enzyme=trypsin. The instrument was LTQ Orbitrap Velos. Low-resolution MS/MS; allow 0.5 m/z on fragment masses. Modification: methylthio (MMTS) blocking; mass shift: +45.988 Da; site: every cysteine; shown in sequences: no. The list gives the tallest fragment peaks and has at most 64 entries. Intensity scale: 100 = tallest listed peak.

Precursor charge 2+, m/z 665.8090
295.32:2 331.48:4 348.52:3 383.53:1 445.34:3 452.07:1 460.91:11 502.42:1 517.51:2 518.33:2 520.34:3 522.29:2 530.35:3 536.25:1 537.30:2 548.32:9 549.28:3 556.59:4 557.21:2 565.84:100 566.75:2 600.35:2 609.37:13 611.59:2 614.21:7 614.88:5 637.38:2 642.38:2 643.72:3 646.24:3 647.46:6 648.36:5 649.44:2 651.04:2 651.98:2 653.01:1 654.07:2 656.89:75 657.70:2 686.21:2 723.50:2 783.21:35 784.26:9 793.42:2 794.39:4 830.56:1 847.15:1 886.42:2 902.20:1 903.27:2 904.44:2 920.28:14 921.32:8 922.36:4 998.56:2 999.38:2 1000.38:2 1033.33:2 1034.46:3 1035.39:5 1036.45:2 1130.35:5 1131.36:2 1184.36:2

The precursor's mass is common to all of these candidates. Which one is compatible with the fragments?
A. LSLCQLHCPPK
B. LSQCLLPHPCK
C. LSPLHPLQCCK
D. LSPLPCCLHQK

The answer is C.

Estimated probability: 0.99
What each peak is: 783.21 -> y6 | 920.28 -> y7 | 460.91 -> y7²⁺ | 1130.35 -> y9 | 565.84 -> y9²⁺ | 609.37 -> y10²⁺ | 548.32 -> b5 | 1035.39 -> b9 | 530.35 -> b5-H2O | 520.34 -> a5 | 656.89 -> prec-H2O²⁺ | 549.28 -> b5 13C | 784.26 -> y6 13C | 921.32 -> y7 13C | 1036.45 -> b9 13C | 1131.36 -> y9 13C